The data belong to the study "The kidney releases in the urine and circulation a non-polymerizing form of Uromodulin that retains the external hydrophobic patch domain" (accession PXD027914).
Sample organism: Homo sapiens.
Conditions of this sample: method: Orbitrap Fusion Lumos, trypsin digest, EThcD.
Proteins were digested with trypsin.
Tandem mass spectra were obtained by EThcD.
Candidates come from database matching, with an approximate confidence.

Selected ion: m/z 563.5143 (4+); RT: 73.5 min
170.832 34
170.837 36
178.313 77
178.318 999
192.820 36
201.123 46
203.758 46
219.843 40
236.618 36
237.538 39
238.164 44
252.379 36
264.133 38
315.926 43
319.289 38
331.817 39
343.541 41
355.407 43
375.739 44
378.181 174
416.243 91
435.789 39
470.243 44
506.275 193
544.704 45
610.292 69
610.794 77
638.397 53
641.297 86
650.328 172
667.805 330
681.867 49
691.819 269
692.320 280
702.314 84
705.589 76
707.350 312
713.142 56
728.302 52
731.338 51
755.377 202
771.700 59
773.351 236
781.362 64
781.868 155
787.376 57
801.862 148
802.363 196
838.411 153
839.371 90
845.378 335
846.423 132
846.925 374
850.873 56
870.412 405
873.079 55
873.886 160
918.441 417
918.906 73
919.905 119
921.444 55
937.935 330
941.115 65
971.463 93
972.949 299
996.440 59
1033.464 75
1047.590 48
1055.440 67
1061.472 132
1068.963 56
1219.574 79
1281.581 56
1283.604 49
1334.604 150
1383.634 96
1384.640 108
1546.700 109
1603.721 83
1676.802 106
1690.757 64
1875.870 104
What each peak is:
y12++ 781.362
z3+ 416.243
z6+ 755.377
z7+ 918.441
z8+ 1033.464
z10+ 1281.581
z10++ 641.297
z11++ 691.819
z12++ 773.351
z13++ 801.862
z14++ 845.378
z15++ 873.886
z16++ 937.935
b2+ 201.123
b18+++ 702.314
c3+ 378.181
c4+ 506.275
c6+ 650.328
c7+ 707.350
c8+ 870.412
c9+ 971.463
c11+ 1219.574
c11++ 610.292
c12+ 1334.604
c12++ 667.805
c16++ 918.906
c18++ 1061.472
z11+H+ 1383.634
z12+H+ 1546.700
z13+H+ 1603.721
z14+H+ 1690.757
z16+H+ 1875.870
c11++ iso1 610.794
z11++ iso1 692.320
z13++ iso1 802.363
z11+H+ iso1 1384.640
Matches:
#1 ISC(+57.02)KGSGYTFTDYAMHWVK - 99%
Mods: carbamidomethylation on C3
Calculated mass: 2250.0238 Da
Backbone bonds with an ion: 13 of 18
Precursor neutral mass: 2250.028 Da